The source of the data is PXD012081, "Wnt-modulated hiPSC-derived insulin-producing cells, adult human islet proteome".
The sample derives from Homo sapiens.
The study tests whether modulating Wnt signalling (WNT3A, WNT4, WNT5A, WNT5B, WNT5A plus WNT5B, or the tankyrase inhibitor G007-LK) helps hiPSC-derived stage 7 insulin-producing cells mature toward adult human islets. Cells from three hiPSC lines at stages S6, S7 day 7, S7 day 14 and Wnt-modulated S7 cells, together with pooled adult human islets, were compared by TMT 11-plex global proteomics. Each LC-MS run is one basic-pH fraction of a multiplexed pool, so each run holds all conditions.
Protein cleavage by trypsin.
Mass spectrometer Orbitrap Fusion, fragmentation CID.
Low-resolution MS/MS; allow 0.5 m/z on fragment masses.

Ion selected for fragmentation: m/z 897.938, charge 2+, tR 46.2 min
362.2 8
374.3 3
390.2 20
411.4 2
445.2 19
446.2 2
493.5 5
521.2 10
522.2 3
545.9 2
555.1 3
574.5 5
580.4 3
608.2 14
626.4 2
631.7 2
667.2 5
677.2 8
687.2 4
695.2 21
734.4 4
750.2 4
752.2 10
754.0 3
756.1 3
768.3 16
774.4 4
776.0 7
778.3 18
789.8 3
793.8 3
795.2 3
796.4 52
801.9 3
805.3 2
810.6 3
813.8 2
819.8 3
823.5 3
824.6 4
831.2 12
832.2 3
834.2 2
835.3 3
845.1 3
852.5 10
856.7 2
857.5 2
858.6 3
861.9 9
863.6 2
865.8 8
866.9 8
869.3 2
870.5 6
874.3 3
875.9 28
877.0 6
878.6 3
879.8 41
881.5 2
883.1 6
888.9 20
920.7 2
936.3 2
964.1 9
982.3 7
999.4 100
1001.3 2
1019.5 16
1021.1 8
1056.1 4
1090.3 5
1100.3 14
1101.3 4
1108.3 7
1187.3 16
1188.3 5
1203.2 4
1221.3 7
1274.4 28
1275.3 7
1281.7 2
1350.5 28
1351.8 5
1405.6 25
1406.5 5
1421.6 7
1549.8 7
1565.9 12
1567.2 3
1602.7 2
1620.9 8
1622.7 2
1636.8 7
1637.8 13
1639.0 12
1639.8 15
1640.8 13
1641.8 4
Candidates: {"[TMT6plex]-C[Carbamidomethyl]MSSTPAGSIEAQAR": "very high, 99%"}
Modified residues: a TMT 6/10/11-plex tag on the N-terminus and carbamidomethylation on C1
Chemical formula: C69[13C]4H124N21[15N]O26S2
Calculated mass: 1793.8603 Da
Intensity explained: 57%
Backbone bonds with an ion: 11 of 14
Measured neutral mass: 1793.861 Da
Order taken from the database: P6-A7, I10-E11, A14-R15
Ion assignments: {"374.3": "y_3", "445.2": "y_4", "687.2": "y_6", "774.4": "y_7", "831.2": "y_8", "999.4": "y_10", "1100.3": "y_11", "1187.3": "y_12", "1274.4": "y_13", "1405.6": "y_14", "390.2": "b_1", "521.2": "b_2", "608.2": "b_3", "695.2": "b_4", "796.4": "b_5", "1108.3": "b_9", "1350.5": "b_11", "1421.6": "b_12", "1549.8": "b_13", "982.3": "y_10-NH3", "677.2": "b_4-H2O", "778.3": "b_5-H2O", "1090.3": "b_9-H2O", "1602.7": "b_14-H2O", "362.2": "a_1", "667.2": "a_4", "768.3": "a_5", "888.9": "precursor-H2O^2", "446.2": "y_4 iso1", "522.2": "b_2 iso1", "832.2": "y_8 iso1", "1101.3": "y_11 iso1", "1188.3": "y_12 iso1", "1275.3": "y_13 iso1", "1406.5": "y_14 iso1"}